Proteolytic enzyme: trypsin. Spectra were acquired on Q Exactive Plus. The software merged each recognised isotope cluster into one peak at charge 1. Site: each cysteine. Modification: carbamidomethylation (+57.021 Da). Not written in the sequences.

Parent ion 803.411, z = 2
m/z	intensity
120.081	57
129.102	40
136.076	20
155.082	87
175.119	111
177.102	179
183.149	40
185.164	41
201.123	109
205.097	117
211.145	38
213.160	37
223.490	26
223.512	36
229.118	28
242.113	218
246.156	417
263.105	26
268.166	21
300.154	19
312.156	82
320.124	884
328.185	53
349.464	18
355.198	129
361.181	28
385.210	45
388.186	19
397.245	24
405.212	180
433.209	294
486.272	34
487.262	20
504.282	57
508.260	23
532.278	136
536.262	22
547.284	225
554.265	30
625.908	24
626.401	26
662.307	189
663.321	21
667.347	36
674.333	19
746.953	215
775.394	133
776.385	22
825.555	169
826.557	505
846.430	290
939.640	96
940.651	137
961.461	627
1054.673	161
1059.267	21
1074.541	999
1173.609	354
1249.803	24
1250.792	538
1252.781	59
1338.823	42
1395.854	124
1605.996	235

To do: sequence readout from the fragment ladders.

The precursor appears at m/z 803.411 with charge 2+; its neutral mass is 1604.807 Da.

y ladder from the C-terminus, baseline water + proton = 19.018:
y1 175.119: +156.101 = R
y2 246.156: +71.037 = A
y3 361.181: +115.025 = D
y5 547.284: +186.103 = possibly S + V
y6 662.307: +115.023 = D
y7 775.394: +113.087 = L/I
y8 846.430: +71.036 = A
y9 961.461: +115.031 = D
y10 1074.541: +113.080 = L/I
y11 1173.609: +99.068 = V
Beyond the last y ion, up to the whole peptide (MH+): 432.21 = an open gap

b ladder, starting at 1.007 for a proton, read from the N-terminus:
b2 205.097: +204.090 = possibly F + G
b3 320.124: +115.027 = D
b4 433.209: +113.085 = L/I
b5 532.278: +99.069 = V

These singly charged ions give only part of the sequence: <gap 204.090>DLVLDALD<gap 186.103>DAR. L = Leu or Ile.

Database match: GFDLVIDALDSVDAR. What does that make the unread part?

204.090 = GF (calculated 204.090)
186.103 = SV (calculated 186.100)
Its calculated mass is 1604.805 Da, and the precursor gives 1604.807.

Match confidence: 0.99
Peak annotations: y10+ at 1074.541 | b3+ at 320.124 | y9+ at 961.461 | y2+ at 246.156 | y11+ at 1173.609 | b4+ at 433.209 | y8+ at 846.430 | y5+ at 547.284 | y6+ at 662.307 | a4+ at 405.212 | a2+ at 177.102 | b5+ at 532.278 | y7+ at 775.394 | b2+ at 205.097 | y1+ at 175.119 | DL-CO internal at 201.123 | a5+ at 504.282 | immonium F at 120.081 | DLV internal at 328.185 | LV-CO internal at 185.164 | LV internal at 213.160 | y3+ at 361.181 | DL internal at 229.118 | FD internal at 263.105 | IDA internal at 300.154